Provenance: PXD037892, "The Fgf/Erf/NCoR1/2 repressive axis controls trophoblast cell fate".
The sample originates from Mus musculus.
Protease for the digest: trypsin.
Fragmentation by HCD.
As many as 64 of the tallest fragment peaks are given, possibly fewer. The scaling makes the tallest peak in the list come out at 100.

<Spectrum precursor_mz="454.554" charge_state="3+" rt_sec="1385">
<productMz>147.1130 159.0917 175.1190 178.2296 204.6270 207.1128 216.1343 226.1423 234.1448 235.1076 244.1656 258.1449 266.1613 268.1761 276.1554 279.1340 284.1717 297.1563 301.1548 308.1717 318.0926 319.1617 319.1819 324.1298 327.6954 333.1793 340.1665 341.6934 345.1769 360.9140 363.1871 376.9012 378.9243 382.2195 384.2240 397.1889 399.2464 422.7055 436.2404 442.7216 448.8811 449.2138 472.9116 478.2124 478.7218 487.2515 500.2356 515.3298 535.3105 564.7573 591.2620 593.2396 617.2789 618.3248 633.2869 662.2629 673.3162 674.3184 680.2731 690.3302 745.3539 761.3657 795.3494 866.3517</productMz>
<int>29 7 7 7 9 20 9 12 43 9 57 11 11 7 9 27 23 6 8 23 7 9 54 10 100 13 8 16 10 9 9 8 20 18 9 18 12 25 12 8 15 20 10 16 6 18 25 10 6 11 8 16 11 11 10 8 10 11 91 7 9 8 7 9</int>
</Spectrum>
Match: KRNPWSDDESK (prob. 0.99)
Mods: none | Chemical formula: C57H88N18O21 | Calculated mass: 1360.6371 Da | Matched intensity: 39% | Backbone bonds with an ion: 9 of 10 | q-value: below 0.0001 | Protein: DNA topoisomerase 2-beta (Top2b, Q64511) | Species: Mus musculus | Stretches of unproven order: R2-N3
Labelled peaks: 147.1130 = y1, 234.1448 = y2, 363.1871 = y3, 478.2124 = y4, 593.2396 = y5, 680.2731 = y6, 866.3517 = y7, 617.2789 = y10(2+), 399.2464 = b3, 341.6934 = b5(2+), 442.7216 = b7(2+), 500.2356 = b8(2+), 564.7573 = b9(2+), 216.1343 = y2-H2O, 345.1769 = y3-H2O, 662.2629 = y6-H2O, 268.1761 = b2-NH3, 382.2195 = b3-NH3, 333.1793 = b5-NH3(2+), 448.8811 = precursor-NH3(3+), 318.0926 = int SDD, 159.0917 = immonium W, 449.2138 = precursor-NH3(3+) iso1